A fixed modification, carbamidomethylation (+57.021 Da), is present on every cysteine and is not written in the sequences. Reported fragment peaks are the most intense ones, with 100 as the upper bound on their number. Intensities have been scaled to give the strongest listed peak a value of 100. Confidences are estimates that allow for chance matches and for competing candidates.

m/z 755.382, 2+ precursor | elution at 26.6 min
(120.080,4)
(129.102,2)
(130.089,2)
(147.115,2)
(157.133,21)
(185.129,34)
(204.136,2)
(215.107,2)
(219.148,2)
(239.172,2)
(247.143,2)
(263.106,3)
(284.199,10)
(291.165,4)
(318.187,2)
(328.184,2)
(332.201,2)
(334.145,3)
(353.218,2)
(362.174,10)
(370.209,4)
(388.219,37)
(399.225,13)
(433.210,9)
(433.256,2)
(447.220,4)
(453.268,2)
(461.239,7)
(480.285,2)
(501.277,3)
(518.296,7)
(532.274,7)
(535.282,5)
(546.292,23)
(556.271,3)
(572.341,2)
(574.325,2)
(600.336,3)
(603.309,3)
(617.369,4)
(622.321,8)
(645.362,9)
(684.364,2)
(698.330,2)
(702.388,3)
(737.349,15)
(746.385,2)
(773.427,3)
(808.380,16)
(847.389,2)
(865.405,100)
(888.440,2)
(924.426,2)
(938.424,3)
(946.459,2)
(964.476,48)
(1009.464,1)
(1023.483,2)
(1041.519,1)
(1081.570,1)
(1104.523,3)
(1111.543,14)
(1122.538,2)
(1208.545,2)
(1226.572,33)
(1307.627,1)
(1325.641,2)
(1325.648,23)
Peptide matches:
1. AIVDFVGADSFPSGK (99%)
Mods: none
Elemental formula: C69H104N16O22
Explained intensity: 85%
Residues the ladder does not order: A1-I2
Ion assignments: y(9) at 865.405, y(10) at 964.476, y(4) at 388.219, b(2) at 185.129, y(12) at 1226.572, b(5) at 546.292, a(2) at 157.133, y(8) at 808.380, y(7) at 737.349, y(11) at 1111.543, b(4) at 399.225, b(3) at 284.199, int VDF at 362.174, b(6) at 645.362, y(9)^2+ at 433.210, y(6) at 622.321, int VDFV at 461.239, a(5) at 518.296, y(5) at 535.282, immonium F at 120.080, y(3) at 291.165, y(4)-H2O at 370.209, a(6) at 617.369, y(11)^2+ at 556.271, b(8) at 773.427, b(7) at 702.388, b(11)-H2O at 1104.523, y(10)-H2O at 946.459, y(1) at 147.115, y(12)-H2O at 1208.545, y(1)-H2O at 129.102, y(2) at 204.136, int FV-CO at 219.148, int FV at 247.143, y(9)-H2O at 847.389, y(13) at 1325.641, b(7)-H2O at 684.364, prec-H2O^2+ at 746.385, b(9) at 888.440, b(11) at 1122.538, y(13)-H2O at 1307.627

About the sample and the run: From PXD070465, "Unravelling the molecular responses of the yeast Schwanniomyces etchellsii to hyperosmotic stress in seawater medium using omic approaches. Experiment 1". Recorded for this sample: organism: Schwanniomyces etchellsii; strain: CECT 11406; material: yeast cells. Protein digestion was performed with trypsin. Acquired on TripleTOF 6600+.